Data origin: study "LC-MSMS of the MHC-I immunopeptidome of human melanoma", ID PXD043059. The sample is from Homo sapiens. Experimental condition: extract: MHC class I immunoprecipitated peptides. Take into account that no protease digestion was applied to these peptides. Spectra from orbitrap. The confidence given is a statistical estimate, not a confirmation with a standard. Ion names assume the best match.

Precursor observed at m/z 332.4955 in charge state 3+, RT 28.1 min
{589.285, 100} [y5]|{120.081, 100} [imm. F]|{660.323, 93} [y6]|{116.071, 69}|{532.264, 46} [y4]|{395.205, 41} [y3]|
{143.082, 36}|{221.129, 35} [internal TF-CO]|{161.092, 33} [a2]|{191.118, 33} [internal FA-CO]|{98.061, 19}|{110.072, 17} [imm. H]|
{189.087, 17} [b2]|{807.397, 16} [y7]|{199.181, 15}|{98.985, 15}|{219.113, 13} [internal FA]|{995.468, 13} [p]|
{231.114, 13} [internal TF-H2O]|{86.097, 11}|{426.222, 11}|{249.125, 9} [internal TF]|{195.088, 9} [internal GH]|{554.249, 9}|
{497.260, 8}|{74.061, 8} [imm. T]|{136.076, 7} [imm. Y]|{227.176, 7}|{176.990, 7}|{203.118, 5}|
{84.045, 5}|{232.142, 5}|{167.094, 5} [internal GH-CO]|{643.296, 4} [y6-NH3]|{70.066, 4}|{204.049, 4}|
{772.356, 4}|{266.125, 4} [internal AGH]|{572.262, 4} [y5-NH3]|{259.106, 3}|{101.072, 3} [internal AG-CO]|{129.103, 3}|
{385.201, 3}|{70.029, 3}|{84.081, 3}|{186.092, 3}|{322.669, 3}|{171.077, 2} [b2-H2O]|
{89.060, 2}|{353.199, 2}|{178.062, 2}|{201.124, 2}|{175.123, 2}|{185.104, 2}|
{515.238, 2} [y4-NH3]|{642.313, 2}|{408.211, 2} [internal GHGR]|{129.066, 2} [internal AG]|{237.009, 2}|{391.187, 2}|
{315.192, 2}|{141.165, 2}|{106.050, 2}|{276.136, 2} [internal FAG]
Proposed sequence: STFAGHGRY (firm)
Modified residues: none
Elemental formula: C44H62N14O13
Calculated mass: 994.4621 Da
Cleavages seen: 5 of 8
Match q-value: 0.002
Species: Homo sapiens
Observed mass: 994.465 Da
Order taken from the database: S1-T2, G7-Y9